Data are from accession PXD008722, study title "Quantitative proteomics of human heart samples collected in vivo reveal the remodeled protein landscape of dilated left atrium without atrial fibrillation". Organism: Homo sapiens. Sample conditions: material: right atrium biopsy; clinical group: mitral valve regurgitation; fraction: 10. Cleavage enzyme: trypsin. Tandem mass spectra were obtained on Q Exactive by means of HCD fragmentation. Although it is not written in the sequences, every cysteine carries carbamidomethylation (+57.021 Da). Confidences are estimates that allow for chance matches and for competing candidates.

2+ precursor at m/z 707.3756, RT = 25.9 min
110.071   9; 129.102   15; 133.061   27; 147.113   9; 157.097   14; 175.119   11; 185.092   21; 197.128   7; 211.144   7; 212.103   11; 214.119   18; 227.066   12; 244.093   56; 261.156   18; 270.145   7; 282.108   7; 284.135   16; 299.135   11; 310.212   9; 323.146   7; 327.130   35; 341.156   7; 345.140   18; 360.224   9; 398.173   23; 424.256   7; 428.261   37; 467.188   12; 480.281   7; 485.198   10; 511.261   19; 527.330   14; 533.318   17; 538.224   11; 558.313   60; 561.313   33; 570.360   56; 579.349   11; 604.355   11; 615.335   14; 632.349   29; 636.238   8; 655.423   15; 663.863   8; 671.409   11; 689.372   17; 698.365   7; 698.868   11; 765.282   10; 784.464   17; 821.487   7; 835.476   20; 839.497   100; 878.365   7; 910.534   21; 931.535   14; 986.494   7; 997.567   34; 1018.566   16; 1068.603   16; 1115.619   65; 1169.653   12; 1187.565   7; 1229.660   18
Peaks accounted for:
| m/z | ion |
|---|---|
| 175.119 | y1+ +R |
| 428.261 | y4+ +PVG |
| 527.330 | y5+ +V |
| 655.423 | y6+ +K |
| 784.464 | y7+ +E |
| 931.535 | y8+ +F |
| 1018.566 | y9+ +S |
| 1115.619 | y10+ +P |
| 558.313 | y10++ |
| 1229.660 | y11+ +N |
| 615.335 | y11++ |
| 663.863 | y12++ +P |
| 185.092 | b2+ +SP |
| 299.135 | b3+ +N |
| 986.494 | b9+ |
| 282.108 | b3-NH3+ |
| 157.097 | a2+ |
| 698.365 | parent-H2O++ |
| 698.868 | parent-NH3++ |
First choice: SPNPSFEKVPVGR
P(correct): 0.99
Formula: C63H100N18O19
Theoretical neutral mass: 1412.7412 Da
Share of listed intensity explained: 31%
Cleavages seen: 10 of 12
Protein: ATP-dependent RNA helicase DHX29 (DHX29, Q7Z478)
Location: 394-406
Neutral mass: 1412.737 Da
Order not fixed by the main ion series: P10-G12